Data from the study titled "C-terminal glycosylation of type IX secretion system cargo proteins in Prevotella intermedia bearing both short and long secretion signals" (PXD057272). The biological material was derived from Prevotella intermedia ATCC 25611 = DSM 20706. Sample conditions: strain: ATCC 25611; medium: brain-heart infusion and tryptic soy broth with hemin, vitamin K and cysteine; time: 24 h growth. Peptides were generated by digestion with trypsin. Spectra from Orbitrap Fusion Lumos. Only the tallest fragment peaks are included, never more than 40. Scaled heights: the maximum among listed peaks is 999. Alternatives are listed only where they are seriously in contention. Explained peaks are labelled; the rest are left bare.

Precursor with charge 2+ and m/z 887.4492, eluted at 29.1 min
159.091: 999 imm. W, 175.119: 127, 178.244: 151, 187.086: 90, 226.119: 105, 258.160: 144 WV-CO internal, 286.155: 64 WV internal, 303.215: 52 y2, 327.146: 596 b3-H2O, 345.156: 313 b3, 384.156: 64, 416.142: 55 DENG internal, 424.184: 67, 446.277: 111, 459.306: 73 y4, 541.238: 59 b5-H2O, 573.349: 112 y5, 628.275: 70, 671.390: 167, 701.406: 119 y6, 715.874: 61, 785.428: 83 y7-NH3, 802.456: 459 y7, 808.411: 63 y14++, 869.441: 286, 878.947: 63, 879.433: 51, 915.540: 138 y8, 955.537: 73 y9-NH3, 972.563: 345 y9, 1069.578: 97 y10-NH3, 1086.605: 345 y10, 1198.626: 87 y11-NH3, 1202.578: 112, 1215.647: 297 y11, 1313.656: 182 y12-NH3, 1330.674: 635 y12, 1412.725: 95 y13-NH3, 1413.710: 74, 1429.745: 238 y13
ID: GTWVDENGITQNGVRK - secure
Mods: none
Chemical formula: C75H120N24O26
Mass error: +1.9 ppm
Intensity explained: 78%
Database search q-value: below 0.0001
Protein: Porin (CTI16_04470, A0AAJ3RJP7)
Position in protein: 221-236
Organism: Prevotella intermedia
Order not shown by the fragments: G1-T2, G13-V14, R15-K16